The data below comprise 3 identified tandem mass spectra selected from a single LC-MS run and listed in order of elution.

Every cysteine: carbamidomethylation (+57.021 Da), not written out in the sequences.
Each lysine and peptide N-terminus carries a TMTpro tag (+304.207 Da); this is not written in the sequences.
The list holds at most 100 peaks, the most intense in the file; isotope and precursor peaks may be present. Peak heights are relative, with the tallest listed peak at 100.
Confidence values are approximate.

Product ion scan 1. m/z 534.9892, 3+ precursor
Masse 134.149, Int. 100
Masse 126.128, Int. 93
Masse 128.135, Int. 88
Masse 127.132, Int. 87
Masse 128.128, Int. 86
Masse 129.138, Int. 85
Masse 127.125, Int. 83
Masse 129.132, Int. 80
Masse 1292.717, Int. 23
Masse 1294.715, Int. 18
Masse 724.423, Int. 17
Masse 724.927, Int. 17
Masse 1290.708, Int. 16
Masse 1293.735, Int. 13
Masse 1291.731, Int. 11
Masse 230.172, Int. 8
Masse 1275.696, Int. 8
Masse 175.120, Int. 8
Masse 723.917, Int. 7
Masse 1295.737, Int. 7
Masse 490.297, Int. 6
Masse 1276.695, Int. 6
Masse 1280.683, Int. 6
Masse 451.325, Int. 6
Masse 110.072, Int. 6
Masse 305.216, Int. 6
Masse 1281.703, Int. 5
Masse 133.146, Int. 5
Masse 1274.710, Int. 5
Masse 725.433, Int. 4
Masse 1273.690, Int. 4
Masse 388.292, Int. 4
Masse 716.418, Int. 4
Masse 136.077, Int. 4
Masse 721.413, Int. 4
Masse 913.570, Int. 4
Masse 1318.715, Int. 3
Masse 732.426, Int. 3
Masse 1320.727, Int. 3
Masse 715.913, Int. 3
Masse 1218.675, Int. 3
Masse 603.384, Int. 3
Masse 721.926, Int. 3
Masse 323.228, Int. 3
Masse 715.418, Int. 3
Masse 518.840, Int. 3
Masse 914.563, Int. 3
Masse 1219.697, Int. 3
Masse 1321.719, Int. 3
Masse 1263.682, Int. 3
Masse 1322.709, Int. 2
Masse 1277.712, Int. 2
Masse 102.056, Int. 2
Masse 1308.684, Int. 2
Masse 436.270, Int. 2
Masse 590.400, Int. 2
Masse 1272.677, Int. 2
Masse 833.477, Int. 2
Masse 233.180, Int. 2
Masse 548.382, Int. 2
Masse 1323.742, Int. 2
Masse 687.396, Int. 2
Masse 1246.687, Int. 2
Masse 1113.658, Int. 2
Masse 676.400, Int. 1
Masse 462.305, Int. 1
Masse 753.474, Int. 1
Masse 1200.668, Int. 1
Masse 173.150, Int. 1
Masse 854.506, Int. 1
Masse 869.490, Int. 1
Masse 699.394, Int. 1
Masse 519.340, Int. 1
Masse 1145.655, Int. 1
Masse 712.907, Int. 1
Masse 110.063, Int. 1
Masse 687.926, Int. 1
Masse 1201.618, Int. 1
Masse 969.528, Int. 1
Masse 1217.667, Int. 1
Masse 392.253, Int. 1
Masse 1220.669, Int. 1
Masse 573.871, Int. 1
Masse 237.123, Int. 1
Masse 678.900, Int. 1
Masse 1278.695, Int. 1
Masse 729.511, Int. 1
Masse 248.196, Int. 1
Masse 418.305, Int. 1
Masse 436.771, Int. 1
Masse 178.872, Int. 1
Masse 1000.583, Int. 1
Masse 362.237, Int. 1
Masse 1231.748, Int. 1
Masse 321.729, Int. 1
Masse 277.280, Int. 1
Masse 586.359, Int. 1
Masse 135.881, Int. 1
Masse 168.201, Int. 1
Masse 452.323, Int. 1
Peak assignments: 175.120 y1 +R, 436.270 y4++ +TYK, 1000.583 y5 +E, 1113.658 y6 +L, 362.237 b1 +G, 490.297 b2 +Q, 603.384 b3 +L, 732.426 b4 +E, 833.477 b5 +T, 590.400 y2-NH3, 753.474 y3-NH3, 854.506 y4-NH3, 586.359 b3-NH3, 462.305 a2, 102.056 E immonium, 136.077 Y immonium, 305.216 cleaved tag, 126.128 reporter ion, 127.125 reporter ion, 127.132 reporter ion, 128.128 reporter ion, 128.135 reporter ion, 129.132 reporter ion, 129.138 reporter ion, 133.146 reporter ion, 134.149 reporter ion, 436.771 y4++ 13C
Sequence: GQLETYKR, probability 0.90
Chemical formula: C59[13C]14H121N15[15N]4O20 | Monoisotopic mass: 1601.9386 Da | Order taken from the database: Y6-K7

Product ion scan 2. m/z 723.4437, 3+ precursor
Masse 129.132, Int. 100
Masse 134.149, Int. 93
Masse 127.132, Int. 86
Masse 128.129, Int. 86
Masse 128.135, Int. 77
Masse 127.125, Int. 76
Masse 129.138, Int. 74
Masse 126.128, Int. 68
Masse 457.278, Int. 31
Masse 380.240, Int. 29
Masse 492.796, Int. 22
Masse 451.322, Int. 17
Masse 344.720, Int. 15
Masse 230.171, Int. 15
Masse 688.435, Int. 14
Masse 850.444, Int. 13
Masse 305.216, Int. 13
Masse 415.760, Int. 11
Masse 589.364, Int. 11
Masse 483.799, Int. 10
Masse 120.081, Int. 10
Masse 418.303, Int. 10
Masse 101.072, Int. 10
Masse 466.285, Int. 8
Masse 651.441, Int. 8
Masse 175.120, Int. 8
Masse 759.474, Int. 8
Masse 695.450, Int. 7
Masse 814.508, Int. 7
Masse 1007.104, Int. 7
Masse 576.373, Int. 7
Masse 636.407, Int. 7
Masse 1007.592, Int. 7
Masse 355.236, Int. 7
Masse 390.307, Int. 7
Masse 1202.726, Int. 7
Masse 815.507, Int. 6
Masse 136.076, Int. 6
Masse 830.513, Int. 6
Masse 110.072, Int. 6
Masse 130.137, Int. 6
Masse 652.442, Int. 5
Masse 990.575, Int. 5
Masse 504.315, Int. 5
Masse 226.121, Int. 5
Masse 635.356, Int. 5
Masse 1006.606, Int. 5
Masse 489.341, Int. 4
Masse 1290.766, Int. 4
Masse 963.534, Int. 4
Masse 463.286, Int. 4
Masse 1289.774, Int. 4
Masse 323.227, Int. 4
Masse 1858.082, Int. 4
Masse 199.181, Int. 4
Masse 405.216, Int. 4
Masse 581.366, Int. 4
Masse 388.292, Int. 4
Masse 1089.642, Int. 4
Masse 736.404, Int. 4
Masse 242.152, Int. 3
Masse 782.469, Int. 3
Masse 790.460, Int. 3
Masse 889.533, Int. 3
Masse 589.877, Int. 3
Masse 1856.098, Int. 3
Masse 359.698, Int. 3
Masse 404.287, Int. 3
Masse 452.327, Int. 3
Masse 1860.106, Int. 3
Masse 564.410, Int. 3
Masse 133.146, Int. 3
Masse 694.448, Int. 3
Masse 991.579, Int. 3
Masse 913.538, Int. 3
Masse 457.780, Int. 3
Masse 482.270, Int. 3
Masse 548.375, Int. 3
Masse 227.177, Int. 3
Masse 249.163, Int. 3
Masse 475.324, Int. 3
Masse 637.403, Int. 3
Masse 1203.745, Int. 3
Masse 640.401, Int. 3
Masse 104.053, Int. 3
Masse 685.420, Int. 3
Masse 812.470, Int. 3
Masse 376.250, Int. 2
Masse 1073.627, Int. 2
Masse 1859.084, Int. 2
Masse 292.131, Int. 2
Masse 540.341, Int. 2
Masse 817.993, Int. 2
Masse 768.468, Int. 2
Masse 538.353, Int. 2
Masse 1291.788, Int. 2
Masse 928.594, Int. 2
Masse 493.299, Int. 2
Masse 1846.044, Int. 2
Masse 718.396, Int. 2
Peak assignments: 175.120 y1 +R, 790.460 y7, 889.533 y8 +V, 990.575 y9 +T, 1089.642 y10 +V, 1202.726 y11 +I, 483.799 b3++ +NKD, 540.341 b4++ +I, 589.877 b5++ +V, 640.401 b6++ +T, 782.469 b9++ +VAN, 817.993 b10++ +A, 581.366 b5-NH3++, 120.081 F immonium, 305.216 cleaved tag, 126.128 reporter ion, 127.125 reporter ion, 127.132 reporter ion, 128.129 reporter ion, 128.135 reporter ion, 129.132 reporter ion, 129.138 reporter ion, 130.137 reporter ion, 133.146 reporter ion, 134.149 reporter ion, 991.579 y9 13C
Sequence: NKDIVTVANAVFLR, probability 0.90
Chemical formula: C86[13C]14H168N22[15N]4O26 | Monoisotopic mass: 2167.2974 Da | Order taken from the database: N1-D3, A8-N9, V11-L13

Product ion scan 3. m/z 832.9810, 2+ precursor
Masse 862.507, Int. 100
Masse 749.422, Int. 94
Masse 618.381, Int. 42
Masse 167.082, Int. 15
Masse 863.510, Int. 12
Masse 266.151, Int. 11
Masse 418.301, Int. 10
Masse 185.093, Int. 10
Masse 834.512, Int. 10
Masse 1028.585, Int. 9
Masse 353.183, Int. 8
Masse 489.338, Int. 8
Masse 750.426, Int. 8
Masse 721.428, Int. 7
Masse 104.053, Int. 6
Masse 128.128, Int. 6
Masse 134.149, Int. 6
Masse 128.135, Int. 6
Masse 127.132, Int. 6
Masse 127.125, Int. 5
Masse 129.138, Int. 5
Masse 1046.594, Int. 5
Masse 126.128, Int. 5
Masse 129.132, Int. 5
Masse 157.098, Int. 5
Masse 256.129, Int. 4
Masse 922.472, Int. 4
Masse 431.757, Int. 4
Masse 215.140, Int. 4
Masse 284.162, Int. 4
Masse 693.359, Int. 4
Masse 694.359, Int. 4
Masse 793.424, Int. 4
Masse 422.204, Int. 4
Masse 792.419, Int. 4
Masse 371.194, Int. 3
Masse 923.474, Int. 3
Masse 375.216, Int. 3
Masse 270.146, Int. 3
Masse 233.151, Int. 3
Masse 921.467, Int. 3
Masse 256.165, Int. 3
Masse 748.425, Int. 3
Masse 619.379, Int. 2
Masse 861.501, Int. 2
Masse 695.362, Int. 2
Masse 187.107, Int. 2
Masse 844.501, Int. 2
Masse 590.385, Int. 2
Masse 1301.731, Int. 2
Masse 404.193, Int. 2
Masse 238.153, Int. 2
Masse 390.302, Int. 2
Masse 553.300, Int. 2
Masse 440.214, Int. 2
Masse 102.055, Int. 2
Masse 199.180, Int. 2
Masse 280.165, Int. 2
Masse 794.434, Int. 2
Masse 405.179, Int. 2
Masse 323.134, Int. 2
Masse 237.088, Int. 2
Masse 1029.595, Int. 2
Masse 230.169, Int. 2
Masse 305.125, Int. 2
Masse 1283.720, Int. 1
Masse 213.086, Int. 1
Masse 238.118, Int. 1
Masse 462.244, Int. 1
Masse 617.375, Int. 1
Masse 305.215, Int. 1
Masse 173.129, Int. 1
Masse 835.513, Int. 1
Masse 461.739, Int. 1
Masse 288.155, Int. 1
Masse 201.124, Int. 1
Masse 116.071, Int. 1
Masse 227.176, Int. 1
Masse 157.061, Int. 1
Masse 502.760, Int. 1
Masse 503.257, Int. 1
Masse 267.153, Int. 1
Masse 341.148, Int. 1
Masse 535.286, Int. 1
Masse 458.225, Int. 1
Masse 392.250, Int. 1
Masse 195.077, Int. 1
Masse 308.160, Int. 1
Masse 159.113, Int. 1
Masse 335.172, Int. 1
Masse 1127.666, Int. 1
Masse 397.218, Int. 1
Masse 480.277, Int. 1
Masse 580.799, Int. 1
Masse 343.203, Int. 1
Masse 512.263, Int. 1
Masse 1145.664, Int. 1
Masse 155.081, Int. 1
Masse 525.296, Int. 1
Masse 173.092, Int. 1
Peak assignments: 233.151 y2 +LT, 418.301 b1 +L, 489.338 b2 +A, 618.381 b3 +E, 749.422 b4 +M, 862.507 b5 +L, 1046.594 b7 +PS, 1145.664 b8 +V, 102.055 y1-H2O, 215.140 y2-H2O, 844.501 b5-H2O, 1028.585 b7-H2O, 390.302 a1, 590.385 a3, 721.428 a4, 834.512 a5, 157.098 internal PS-CO, 159.113 internal SV-CO, 167.082 internal PS-H2O, 173.129 internal SI-CO, 185.093 internal PS, 187.107 internal SV, 199.180 internal IL-CO, 201.124 internal SI, 227.176 internal IL, 266.151 internal PSV-H2O, 270.146 internal SSI-H2O, 284.162 internal PSV, 288.155 internal SSI, 371.194 internal PSVS, 458.225 internal PSVSS, 104.053 M immonium, 305.215 cleaved tag, 126.128 reporter ion, 127.125 reporter ion, 127.132 reporter ion, 128.128 reporter ion, 128.135 reporter ion, 129.132 reporter ion, 129.138 reporter ion, 134.149 reporter ion, 267.153 internal PSV-H2O 13C, 619.379 b3 13C, 750.426 b4 13C, 835.513 a5 13C, 863.510 b5 13C, 1029.595 b7-H2O 13C
Sequence: LAEMLPSVSSILT, probability 0.99
Chemical formula: C68[13C]7H130N14[15N]2O23S | Monoisotopic mass: 1663.9391 Da | Order taken from the database: P6-S7, S9-I11, L12-T13

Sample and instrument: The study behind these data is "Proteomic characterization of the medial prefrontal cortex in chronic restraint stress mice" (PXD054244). Species sampled: Mus musculus. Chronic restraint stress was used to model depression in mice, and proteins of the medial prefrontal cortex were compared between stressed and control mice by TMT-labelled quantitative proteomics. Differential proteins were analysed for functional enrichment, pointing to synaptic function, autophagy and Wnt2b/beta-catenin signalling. The sample: material: medial prefrontal cortex. Proteins were proteolysed with trypsin. For these measurements the instrument was Orbitrap Fusion Lumos.